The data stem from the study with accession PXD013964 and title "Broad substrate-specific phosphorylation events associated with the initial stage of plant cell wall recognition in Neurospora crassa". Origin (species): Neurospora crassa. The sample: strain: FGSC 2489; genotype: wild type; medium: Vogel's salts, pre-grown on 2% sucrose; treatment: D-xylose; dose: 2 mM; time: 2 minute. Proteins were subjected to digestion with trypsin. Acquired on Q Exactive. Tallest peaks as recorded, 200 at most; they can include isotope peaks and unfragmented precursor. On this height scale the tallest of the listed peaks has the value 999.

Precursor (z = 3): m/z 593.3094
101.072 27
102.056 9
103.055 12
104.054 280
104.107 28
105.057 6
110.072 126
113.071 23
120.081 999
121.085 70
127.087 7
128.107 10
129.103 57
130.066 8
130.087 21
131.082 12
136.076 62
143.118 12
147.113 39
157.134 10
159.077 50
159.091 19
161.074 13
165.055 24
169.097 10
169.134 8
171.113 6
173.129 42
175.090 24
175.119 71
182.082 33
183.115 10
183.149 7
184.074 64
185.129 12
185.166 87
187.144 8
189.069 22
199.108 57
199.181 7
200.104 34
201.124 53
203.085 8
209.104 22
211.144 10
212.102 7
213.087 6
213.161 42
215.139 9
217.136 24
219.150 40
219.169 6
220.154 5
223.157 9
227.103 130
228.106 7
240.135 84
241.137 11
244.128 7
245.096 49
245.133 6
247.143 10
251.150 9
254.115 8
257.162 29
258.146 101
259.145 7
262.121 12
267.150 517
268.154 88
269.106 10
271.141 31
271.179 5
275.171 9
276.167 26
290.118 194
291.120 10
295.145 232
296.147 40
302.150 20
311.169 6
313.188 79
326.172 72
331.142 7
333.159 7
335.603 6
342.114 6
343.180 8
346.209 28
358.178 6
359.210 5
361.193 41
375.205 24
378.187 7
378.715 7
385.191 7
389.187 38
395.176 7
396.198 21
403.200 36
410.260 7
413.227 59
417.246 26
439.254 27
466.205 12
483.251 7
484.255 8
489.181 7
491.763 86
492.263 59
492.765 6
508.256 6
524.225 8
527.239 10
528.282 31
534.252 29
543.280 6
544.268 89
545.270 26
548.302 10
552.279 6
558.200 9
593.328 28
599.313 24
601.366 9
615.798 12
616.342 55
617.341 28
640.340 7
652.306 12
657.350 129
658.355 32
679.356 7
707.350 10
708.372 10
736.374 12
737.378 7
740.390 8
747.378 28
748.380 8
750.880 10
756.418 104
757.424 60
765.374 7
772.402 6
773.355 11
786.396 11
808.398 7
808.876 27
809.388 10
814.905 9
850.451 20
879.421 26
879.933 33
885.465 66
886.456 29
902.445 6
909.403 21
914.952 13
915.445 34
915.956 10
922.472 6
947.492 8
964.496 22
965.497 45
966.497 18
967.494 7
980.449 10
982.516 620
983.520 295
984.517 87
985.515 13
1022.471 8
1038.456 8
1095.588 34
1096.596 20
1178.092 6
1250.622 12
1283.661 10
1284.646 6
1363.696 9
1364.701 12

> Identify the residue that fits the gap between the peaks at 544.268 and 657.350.
The peaks are 113.082 apart, matching leucine or isoleucine (L/I) with residue mass 113.084.

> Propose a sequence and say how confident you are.
  FFVTGMIPEVLMHTR (confidence 0.99)

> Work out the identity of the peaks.
imm F = 120.081 | y8+ = 982.516 | a2+ = 267.150 | y8+ isotope = 983.520 | imm M = 104.054 | b2+ = 295.145 | int(TGM) = 290.118 | int(PE) = 227.103 | y5+ = 657.350 | imm H = 110.072 | y6+ = 756.418 | int(VTG) = 258.146 | y4+ = 544.268 | a2+ isotope = 268.154 | y8+ 2nd isotope = 984.517 | int(VL-CO) = 185.166 | y8++ = 491.763 | int(VTG-H2O) = 240.135 | int(PEV) = 326.172 | y1+ = 175.119 | imm F isotope = 121.085 | y7+ = 885.465 | y6+ isotope = 757.424 | y8++ isotope = 492.263 | y3+ = 413.227 | int(PE-CO) = 199.108 | int(VT) = 201.124 | int(TG) = 159.077 | y8-NH3+ = 965.497 | int(VT-CO) = 173.129 | int(VL) = 213.161 | int(FV-CO) = 219.150 | b2+ isotope = 296.147 | int(VTGM) = 389.187 | int(TGMI) = 403.200 | y9+ = 1095.588 | y5+ isotope = 658.355 | int(IPEV) = 439.254 | y4+ isotope = 545.270 | y2+ = 276.167 | int(MI-CO) = 217.136 | int(GM) = 189.069 | y8-H2O+ = 964.496 | y3-NH3+ = 396.198 | y9+ isotope = 1096.596 | y8-NH3+ isotope = 966.497 | int(GM-CO) = 161.074 | y8+ 3rd isotope = 985.515 | int(TG-CO) = 131.082 | int(VTG-H2O) isotope = 241.137 | int(IP) = 211.144 | y11+ = 1283.661 | int(TGM) isotope = 291.120 | y9++ = 548.302 | y4-NH3+ = 527.239 | int(FV) = 247.143 | int(MH) = 269.106 | int(VT-H2O) = 183.115 | imm E = 102.056 | y8-NH3+ 2nd isotope = 967.494 | y8-NH3++ = 483.251 | int(IP-CO) = 183.149 | int(PE) isotope = 228.106 | y6++ = 378.715 | b5+ = 552.279 | y8++ 2nd isotope = 492.765 | imm M isotope = 105.057 | int(MI) = 245.133 | int(FV-CO) isotope = 220.154

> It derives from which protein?
sphingolipid C(9)-methyltransferase (NCU07859, Q7SBV0), residues 186 to 200.

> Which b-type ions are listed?
b2 and b5.